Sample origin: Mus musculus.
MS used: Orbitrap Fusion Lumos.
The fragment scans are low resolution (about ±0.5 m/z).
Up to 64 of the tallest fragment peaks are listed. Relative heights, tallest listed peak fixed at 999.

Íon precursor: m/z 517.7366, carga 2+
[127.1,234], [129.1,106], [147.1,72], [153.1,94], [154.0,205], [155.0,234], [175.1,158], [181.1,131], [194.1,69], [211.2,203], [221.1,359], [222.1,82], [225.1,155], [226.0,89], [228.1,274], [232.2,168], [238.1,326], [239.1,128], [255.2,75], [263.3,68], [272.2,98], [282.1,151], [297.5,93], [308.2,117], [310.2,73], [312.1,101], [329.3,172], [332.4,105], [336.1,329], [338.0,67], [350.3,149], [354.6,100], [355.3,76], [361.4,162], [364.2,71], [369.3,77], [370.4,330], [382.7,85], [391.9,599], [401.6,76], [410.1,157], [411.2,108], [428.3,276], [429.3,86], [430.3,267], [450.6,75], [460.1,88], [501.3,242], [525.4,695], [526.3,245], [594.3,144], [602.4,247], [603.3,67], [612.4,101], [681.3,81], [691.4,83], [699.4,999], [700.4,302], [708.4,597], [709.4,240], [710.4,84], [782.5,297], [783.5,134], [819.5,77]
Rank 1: GPT[+79.9663]PTATGPR [near certain, 99%]
Modifications: phosphorylation on T3
Calculated monoisotopic mass: 1033.4594 Da
Precursor error: -0.7 ppm
Explained intensity: 42%
Cleavages seen: 8 of 9
Precursor neutral mass: 1033.459 Da
Order taken from the database: G1-P2
Peak annotations: 127.1 (a(2)), 155.0 (b(2)), 175.1 (y(1)), 238.1 (b(3)-H3PO4), 255.2 (y(2)-NH3), 272.2 (y(2)), 308.2 (a(3)), 329.3 (y(3)), 336.1 (b(3)), 350.3 (y(7)++), 391.9 (y(8)-H3PO4++), 430.3 (y(4)), 501.3 (y(5)), 602.4 (y(6)), 603.3 (y(6) iso1), 699.4 (y(7)), 700.4 (y(7) iso1), 782.5 (y(8)-H3PO4), 783.5 (y(8)-H3PO4 iso1)